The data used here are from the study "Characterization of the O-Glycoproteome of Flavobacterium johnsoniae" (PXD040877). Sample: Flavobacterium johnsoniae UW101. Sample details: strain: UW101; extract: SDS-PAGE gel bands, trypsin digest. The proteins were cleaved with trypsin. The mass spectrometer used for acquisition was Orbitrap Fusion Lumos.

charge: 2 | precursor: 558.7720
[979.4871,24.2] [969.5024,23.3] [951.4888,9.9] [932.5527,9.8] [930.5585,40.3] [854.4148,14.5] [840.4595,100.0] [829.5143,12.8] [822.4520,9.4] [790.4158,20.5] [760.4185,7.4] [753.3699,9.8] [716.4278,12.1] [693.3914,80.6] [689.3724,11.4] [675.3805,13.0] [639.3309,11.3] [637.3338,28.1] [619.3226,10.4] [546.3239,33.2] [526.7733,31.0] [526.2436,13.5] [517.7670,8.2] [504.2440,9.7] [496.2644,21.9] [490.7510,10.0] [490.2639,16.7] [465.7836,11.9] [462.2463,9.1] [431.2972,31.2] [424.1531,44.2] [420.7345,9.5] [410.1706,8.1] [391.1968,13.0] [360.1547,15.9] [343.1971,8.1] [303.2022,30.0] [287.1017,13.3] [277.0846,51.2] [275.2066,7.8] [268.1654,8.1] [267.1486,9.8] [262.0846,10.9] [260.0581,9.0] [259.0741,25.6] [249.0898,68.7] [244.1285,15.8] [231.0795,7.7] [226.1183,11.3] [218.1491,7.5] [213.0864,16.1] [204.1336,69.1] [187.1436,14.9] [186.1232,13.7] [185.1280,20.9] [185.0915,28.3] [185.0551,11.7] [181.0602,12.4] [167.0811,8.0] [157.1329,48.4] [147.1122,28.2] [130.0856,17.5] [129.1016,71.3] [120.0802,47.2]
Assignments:
* 147.1122 = y1 +K
* 204.1336 = y2 +G
* 303.2022 = y3 +V
* 431.2972 = y4 +K
* 546.3239 = y5 +D
* 693.3914 = y6 +F
* 840.4595 = y7 +F
* 420.7345 = y7++
* 969.5024 = y8 +E
* 277.0846 = b2 +M(+15.99)E
* 424.1531 = b3 +F
* 129.1016 = y1-H2O
* 130.0856 = y1-NH3
* 186.1232 = y2-H2O
* 675.3805 = y6-H2O
* 822.4520 = y7-H2O
* 951.4888 = y8-H2O
* 213.0864 = b2-CH4SO
* 259.0741 = b2-H2O
* 360.1547 = b3-CH4SO
* 249.0898 = a2
* 526.7733 = parent-CH4SO++
* 244.1285 = int(DK)
* 343.1971 = int(DKV)
* 391.1968 = int(FDK)
* 410.1706 = int(FFD)
* 490.2639 = int(FDKV)
* 120.0802 = Imm-F
Ranking:
1. M(+15.99)EFFDKVGK (prob. 0.99)
Chemical formula: C51H77N11O15S
Calculated mass: 1115.5321 Da
Intensity explained: 63%
Backbone bonds with an ion: 8 of 8
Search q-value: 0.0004
Protein: Transcriptional regulator, MarR family (Fjoh_4320, A5FBT9)
Position in protein: 31-39
Protein's organism: Flavobacterium johnsoniae
Measured neutral mass: 1115.529 Da
Stretches of unproven order: none